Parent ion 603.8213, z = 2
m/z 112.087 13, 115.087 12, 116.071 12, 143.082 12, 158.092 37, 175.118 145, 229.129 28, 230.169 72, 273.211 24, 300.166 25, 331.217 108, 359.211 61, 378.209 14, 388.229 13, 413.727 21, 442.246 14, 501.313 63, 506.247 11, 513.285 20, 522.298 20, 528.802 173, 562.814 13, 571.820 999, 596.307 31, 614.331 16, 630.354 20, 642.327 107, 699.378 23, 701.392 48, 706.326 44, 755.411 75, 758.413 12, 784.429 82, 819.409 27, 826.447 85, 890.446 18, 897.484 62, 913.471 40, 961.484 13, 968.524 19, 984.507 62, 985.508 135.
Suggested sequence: (tmt)-EM(ox)AELAAAR (firm, 99%)
Elemental formula: C47[13C]4H88N13[15N]O17S
Explained intensity: 78%
Backbone bonds with an ion: 8 of 8
Source protein: Flagellar associated protein (CHLRE_03g171900v5, A0A2K3DX53)
Precursor neutral mass: 1205.628 Da
Residues whose order the peaks leave open: none
Annotation:
571.820 → parent-CH4SO²⁺
175.118 → y(1)
331.217 → a(1)
642.327 → b(4)-CH4SO
826.447 → b(6)-CH4SO
784.429 → y(8)-CH4SO
755.411 → b(5)-CH4SO
230.169 → whole tag
501.313 → y(5)
897.484 → b(7)-CH4SO
359.211 → b(1)
701.392 → y(7)
706.326 → b(4)
158.092 → y(1)-NH3
229.129 → y(2)-NH3
819.409 → b(5)
300.166 → y(3)-NH3
513.285 → b(3)-CH4SO
630.354 → y(6)
968.524 → b(8)-CH4SO
890.446 → b(6)
442.246 → b(2)-CH4SO
388.229 → y(4)
112.087 → imm(R-NH3)
961.484 → b(7)
506.247 → b(2)

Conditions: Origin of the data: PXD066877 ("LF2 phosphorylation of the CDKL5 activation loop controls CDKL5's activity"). Organism: Chlamydomonas reinhardtii. Conditions of this sample: method: TMT 6-plex, Q Exactive Plus. Digestion protease: trypsin. Ion dissociation was performed by HCD.